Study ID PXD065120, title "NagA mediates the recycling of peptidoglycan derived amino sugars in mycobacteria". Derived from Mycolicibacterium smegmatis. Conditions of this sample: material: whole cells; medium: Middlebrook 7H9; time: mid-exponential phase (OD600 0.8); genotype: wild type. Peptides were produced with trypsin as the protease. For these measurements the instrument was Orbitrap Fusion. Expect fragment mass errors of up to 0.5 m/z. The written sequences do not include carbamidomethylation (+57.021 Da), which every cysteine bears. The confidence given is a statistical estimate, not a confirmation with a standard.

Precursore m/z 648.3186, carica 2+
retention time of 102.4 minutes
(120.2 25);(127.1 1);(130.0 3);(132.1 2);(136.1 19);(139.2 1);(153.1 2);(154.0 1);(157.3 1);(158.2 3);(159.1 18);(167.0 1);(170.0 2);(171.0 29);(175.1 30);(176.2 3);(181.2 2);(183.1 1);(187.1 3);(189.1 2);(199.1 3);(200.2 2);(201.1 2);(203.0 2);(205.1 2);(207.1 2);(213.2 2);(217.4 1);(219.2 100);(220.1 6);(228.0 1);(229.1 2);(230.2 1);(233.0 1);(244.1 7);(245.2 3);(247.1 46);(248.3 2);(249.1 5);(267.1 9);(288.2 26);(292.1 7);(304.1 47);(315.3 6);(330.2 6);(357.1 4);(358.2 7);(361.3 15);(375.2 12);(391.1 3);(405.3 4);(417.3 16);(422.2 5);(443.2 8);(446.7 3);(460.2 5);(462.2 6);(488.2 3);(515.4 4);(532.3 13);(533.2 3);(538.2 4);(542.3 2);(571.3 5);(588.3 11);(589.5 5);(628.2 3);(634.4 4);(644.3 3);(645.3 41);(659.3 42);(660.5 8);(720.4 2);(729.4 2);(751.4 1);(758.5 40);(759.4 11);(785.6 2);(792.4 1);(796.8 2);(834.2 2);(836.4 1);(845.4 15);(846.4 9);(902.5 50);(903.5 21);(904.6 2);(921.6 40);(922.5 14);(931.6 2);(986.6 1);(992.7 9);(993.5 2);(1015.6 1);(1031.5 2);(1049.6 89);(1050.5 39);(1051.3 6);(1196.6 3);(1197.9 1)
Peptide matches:
1. DMGAYLLDELR, 99%
Modifications: none
Error: -0.1 ppm
Backbone bonds with an ion: 9 of 10
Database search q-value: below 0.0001
Source protein: L-lysine-epsilon aminotransferase (lat, I7FH82)
Organism: Mycolicibacterium smegmatis
Measured neutral mass: 1294.623 Da
Labelled peaks: 136.1 (Imm-Y); 158.2 (y1-17); 175.1 (y1); 219.2 (a2); 229.1 (b2-18); 247.1 (b2); 288.2 (y2); 304.1 (b3); 357.1 (b4-18); 375.2 (b4); 417.3 (y3); 515.4 (y4-17); 532.3 (y4); 533.2 (y4 M+1); 538.2 (b5); 645.3 (y5); 758.5 (y6); 759.4 (y6 M+1); 921.6 (y7); 922.5 (y7 M+1); 992.7 (y8); 993.5 (y8 M+1); 1049.6 (y9); 1050.5 (y9 M+1)